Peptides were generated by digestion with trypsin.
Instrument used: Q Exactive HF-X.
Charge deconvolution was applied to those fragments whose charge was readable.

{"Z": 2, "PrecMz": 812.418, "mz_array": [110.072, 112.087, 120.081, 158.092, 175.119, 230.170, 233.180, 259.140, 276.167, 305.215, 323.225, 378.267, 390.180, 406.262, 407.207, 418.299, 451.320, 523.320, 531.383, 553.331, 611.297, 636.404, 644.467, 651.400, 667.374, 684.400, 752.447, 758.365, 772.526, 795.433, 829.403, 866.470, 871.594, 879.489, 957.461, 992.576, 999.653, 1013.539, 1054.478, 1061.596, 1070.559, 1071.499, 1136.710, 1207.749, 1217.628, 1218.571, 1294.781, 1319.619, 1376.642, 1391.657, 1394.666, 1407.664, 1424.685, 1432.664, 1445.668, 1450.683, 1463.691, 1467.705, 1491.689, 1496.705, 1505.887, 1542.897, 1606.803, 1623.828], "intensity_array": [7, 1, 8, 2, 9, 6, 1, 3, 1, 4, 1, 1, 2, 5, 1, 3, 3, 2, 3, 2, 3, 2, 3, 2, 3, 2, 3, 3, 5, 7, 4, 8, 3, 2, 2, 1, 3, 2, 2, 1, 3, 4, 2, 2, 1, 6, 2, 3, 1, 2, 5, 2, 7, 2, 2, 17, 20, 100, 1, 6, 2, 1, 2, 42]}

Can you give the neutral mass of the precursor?
Mass (neutral) 1622.821 Da, computed as (m/z − 1.00728) × 2.

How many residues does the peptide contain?
Peptide length = 11 residues.

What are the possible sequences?
(+304.21)-TFNQAFGFMTR
P(correct): 99%

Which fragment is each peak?
112.087	imm. R-17
120.081	imm. F
158.092	y(1)-17
175.119	y(1)
259.140	y(2)-17
276.167	y(2)
305.215	intact tag
378.267	a(1)
390.180	y(3)-17
406.262	b(1)
407.207	y(3)
553.331	b(2)
611.297	y(5)
667.374	b(3)
758.365	y(6)
795.433	b(4)
829.403	y(7)
866.470	b(5)
957.461	y(8)
1013.539	b(6)
1054.478	y(9)-17
1070.559	b(7)
1071.499	y(9)
1217.628	b(8)
1218.571	y(10)
1623.828	parent